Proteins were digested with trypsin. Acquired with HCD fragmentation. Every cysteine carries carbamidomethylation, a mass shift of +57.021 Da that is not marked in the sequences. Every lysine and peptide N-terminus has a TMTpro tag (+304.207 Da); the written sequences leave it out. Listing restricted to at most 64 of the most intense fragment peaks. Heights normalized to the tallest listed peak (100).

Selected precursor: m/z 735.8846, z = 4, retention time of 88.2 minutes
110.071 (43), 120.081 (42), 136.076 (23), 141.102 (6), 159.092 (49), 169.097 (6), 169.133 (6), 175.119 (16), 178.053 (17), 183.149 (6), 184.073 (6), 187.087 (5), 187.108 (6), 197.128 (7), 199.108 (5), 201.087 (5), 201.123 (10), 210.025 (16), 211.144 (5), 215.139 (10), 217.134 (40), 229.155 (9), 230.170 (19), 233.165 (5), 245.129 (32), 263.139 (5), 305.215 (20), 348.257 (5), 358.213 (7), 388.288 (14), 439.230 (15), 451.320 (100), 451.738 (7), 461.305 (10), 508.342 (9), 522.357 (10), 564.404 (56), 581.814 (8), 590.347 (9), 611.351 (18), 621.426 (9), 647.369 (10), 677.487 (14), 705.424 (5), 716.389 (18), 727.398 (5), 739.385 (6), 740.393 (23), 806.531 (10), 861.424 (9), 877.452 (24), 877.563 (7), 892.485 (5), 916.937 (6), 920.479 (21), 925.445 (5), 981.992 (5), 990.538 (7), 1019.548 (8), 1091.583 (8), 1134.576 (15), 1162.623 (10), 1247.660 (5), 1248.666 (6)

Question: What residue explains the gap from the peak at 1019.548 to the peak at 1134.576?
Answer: The difference is 115.028, which corresponds to aspartate (D), residue mass 115.027.

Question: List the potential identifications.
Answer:
1) GVEGSWVDICNNPAMEAEILK [99%]

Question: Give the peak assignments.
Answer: 159.09 -> imm. W, 305.22 -> whole tag, 451.32 -> y1, 461.31 -> b2, 564.40 -> y2, 590.35 -> b3, 647.37 -> b4, 677.49 -> y3, 716.39 -> b5-18, 806.53 -> y4, 877.56 -> y5, 892.49 -> a6, 920.48 -> b6, 1019.55 -> b7, 1134.58 -> b8, 1247.66 -> b9, 1248.67 -> b9 M+1

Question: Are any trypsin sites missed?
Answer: Zero missed sites.

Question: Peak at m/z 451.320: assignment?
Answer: Ion y1 is the peak at m/z 451.320: the last residue (K), charge 1+.

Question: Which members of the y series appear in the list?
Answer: y1, y2, y3, y4 and y5.

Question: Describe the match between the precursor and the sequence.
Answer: Theoretical m/z = 735.8827, thus error = +2.5 ppm.